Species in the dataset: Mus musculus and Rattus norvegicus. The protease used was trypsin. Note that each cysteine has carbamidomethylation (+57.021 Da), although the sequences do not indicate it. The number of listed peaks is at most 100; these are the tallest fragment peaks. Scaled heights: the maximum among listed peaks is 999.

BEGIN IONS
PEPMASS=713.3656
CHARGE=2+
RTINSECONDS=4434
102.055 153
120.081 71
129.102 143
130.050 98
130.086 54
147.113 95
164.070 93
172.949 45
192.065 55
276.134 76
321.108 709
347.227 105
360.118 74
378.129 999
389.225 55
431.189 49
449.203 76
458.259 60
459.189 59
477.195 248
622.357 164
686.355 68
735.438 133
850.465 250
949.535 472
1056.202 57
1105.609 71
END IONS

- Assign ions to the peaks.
  147.113,y1 +K
347.227,y3 +TV
622.357,y5 +FQ
735.438,y6 +I
850.465,y7 +D
949.535,y8 +V
192.065,b1 +[Formyl]-Y
321.108,b2 +E
378.129,b3 +G
477.195,b4 +V
129.102,y1-H2O
130.086,y1-NH3
458.259,y4-NH3
360.118,b3-H2O
459.189,b4-H2O
164.070,a1
449.203,a4
276.134,internal-FQ
102.055,imm(E)
120.081,imm(F)

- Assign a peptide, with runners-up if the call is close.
  [Formyl]-YEGVVDIFQTVK [strong, 90%]

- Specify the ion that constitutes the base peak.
  What appears at m/z 378.129 is b3, namely the first 3 residues (YEG), charge 1+.

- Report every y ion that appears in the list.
  y1, y3, y5, y6, y7 and y8.